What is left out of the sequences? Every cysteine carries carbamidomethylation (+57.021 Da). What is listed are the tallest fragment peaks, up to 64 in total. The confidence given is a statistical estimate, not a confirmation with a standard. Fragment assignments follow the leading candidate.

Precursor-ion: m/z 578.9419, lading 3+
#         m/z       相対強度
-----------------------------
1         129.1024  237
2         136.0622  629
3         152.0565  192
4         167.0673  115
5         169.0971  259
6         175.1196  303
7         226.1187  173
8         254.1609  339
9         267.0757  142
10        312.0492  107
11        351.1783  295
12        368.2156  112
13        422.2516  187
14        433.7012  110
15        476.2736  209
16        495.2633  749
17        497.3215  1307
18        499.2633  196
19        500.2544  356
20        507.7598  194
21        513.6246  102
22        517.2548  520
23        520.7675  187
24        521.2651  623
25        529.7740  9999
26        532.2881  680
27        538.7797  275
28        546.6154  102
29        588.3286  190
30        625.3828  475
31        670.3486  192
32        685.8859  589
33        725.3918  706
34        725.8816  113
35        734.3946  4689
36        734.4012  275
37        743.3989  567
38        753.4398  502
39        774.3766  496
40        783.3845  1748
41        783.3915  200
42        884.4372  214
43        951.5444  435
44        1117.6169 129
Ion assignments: y4 497.3215; y5 625.3828; y6 753.4398; y8 951.5444; y8²⁺ 476.2736; b2 267.0757; y1-H2O 129.1024; y10-H3PO4 1117.6169; y12-H3PO4²⁺ 685.8859; y12-H2O²⁺ 725.8816; b2-H3PO4 169.0971; b4-H3PO4 422.2516
Peptide: VS[Phospho]PRPS[Phospho]PTQQPRPK
Confidence: 0.90
Other possibilities: n/a
Monoisotopic mass: 1733.8015 Da; Precursor mass error: +1.3 ppm; Cleavages seen: 5 of 13; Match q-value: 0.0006; From protein: Transmembrane and immunoglobulin domain-containing protein 2 (TMIGD2, Q96BF3); Neutral mass: 1733.804 Da; Stretches of unproven order: V1-S2, P3-S6, P7-T8, P11-K14

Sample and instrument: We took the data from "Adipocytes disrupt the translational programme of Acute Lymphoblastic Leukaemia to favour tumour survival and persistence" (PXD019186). The sample was obtained from Homo sapiens. Experimental condition: strain: Nalm-6; material: leukaemia cells isolated from co-culture; health: acute lymphoblastic leukaemia; medium: RPMI 1640 with 10% FBS; extract: phosphopeptides (TiO2 enrichment). The proteins underwent trypsin digestion. The instrument used was Q Exactive.